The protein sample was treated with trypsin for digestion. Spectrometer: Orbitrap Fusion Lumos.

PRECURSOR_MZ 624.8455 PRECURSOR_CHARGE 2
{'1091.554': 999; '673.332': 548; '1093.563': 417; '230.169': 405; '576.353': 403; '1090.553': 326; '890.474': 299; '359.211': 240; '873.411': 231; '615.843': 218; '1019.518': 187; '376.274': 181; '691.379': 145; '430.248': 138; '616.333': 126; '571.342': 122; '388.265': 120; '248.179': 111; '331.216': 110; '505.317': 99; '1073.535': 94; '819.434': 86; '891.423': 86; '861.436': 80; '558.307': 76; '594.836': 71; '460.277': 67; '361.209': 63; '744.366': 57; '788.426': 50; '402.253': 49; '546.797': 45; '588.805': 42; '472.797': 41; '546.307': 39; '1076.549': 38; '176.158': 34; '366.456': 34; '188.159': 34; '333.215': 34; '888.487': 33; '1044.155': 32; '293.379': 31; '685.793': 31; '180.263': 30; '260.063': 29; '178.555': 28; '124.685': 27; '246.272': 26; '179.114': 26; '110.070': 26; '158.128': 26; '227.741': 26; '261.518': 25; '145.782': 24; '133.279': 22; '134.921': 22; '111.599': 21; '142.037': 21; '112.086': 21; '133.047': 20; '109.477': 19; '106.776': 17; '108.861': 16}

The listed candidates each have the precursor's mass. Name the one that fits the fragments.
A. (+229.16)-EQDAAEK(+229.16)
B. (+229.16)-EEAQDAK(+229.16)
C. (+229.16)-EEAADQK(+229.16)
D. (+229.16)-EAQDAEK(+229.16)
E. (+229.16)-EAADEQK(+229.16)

Option D. Count the b and y ions that match: 8 for A, 4 for B, 4 for C, 12 for D and 6 for E.

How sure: near certain, 99%
Explained peaks: y1 (376.274); y2 (505.317); y3 (576.353); y4 (691.379); y5 (819.434); y6 (890.474); b1 (359.211); b2 (430.248); b3 (558.307); b4 (673.332); b5 (744.366); b6 (873.411); a1 (331.216); a2 (402.253); precursor-H2O 2+ (615.843); precursor-NH3 2+ (616.333); cleaved tag (230.169)